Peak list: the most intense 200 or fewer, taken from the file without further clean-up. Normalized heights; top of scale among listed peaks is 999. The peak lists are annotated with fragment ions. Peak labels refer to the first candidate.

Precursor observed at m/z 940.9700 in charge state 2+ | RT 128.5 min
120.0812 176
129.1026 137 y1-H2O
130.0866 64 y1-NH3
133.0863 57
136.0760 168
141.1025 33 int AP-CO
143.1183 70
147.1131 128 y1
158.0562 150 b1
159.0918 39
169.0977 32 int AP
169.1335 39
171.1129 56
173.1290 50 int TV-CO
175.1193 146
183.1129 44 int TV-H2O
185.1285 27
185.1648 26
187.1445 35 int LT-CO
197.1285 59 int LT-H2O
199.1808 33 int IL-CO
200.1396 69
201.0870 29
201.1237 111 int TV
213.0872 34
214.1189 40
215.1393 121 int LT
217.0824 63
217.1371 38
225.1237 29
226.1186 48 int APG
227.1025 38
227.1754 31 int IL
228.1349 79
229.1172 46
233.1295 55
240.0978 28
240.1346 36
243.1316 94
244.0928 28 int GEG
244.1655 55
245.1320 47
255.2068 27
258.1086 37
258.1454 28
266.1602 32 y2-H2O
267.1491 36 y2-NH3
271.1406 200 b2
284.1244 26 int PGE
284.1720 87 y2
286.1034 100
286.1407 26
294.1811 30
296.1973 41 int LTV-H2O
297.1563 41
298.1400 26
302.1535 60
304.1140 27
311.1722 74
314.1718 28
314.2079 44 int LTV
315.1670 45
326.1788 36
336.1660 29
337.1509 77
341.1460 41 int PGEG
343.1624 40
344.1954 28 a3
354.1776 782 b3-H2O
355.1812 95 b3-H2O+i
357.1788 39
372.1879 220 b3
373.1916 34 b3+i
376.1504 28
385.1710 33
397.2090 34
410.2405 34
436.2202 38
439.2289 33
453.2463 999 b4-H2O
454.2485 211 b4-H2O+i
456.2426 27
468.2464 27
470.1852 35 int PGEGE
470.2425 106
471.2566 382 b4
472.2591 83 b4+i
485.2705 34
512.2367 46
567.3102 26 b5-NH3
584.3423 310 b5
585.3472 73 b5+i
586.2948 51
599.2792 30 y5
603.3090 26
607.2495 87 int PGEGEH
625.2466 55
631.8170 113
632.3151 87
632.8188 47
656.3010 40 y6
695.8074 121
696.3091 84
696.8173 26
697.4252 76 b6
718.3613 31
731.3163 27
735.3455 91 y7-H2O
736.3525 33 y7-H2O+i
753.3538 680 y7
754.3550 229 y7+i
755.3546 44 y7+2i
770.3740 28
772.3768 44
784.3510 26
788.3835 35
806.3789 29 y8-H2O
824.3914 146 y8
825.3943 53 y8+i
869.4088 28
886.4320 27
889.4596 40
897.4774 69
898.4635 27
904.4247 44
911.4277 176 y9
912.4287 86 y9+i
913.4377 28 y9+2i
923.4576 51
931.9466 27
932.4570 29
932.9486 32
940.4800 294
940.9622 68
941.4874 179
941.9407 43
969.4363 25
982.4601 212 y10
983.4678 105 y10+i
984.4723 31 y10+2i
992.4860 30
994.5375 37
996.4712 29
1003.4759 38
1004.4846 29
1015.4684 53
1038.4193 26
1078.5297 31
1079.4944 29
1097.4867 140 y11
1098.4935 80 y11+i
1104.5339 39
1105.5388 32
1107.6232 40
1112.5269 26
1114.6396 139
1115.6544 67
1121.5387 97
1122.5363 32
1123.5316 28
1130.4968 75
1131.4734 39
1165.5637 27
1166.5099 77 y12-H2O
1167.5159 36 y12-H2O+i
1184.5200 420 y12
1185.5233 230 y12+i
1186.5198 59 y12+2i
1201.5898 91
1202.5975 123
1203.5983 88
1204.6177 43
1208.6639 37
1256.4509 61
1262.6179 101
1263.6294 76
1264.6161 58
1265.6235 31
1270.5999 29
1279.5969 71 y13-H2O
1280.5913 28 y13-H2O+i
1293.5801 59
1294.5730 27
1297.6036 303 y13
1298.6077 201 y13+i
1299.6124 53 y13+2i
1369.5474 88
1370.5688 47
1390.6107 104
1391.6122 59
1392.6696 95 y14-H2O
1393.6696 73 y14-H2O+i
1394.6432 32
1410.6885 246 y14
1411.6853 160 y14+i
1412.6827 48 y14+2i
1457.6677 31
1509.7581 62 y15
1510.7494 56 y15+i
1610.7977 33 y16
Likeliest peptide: [+43.0058]-NLTVILSDASAPGEGEHK - 0.99
Modifications: carbamylation on the N-terminus | Chemical formula: C79H129N23O30 | Monoisotopic mass: 1879.9276 Da | Backbone bonds with an ion: 15 of 17 | Taxon: Homo sapiens

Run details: Derived from Homo sapiens. Recorded for this sample: run type: fraction series; strain: HEK293; material: cells; dose: 250 µg peptide; fraction: 02. Digested with trypsin. The experiment used HCD for fragmentation.